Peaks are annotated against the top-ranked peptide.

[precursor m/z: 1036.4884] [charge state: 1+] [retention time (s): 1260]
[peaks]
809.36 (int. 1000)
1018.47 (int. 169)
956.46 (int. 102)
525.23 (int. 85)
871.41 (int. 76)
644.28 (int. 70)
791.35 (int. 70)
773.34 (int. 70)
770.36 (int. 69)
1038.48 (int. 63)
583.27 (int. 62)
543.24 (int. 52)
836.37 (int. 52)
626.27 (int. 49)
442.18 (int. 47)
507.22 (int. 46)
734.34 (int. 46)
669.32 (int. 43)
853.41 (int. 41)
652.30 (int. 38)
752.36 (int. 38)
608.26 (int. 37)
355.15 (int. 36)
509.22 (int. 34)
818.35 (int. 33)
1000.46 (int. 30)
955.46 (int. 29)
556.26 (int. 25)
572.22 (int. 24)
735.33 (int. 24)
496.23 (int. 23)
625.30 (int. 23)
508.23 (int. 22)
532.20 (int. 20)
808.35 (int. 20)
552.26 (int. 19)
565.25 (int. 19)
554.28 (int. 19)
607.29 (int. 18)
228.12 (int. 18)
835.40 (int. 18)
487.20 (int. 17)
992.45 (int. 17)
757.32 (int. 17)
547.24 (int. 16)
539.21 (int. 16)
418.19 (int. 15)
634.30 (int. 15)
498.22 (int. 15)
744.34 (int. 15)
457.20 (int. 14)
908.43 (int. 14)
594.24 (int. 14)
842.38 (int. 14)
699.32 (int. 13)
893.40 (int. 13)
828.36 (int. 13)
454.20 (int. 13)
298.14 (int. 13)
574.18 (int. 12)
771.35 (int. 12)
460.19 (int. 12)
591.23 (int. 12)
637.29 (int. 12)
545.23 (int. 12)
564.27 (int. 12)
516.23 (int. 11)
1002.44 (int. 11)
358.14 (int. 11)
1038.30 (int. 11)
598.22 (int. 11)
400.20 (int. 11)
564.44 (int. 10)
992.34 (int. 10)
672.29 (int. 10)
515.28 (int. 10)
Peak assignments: {"298.14": "int(PEA)", "355.15": "int(PEAG)", "442.18": "int(PEAGS)", "508.23": "b5-NH3", "543.24": "int(PEAGST)", "564.27": "b6-H2O", "583.27": "y6", "669.32": "b7", "770.36": "b8", "771.35": "b8 M+1", "791.35": "y8-H2O", "809.36": "y8", "871.41": "b9", "908.43": "y9", "1018.47": "parent-H2O"}
Proposed peptide: QVPEAGSTTF
Confidence: 0.99
PTMs: none
Chemical formula: C45H69N11O17
Error: -5.9 ppm
Matched intensity: 52%

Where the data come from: Organism of origin: Homo sapiens. Sample conditions: material: pleural effusion cells; clinical group: epithelioid malignant pleural mesothelioma; extract: HLA class I peptides (W6/32 immunoprecipitation). The analysis was done without digesting the sample with a protease. Tandem mass spectra were obtained on Bruker Daltonics timsTOF series.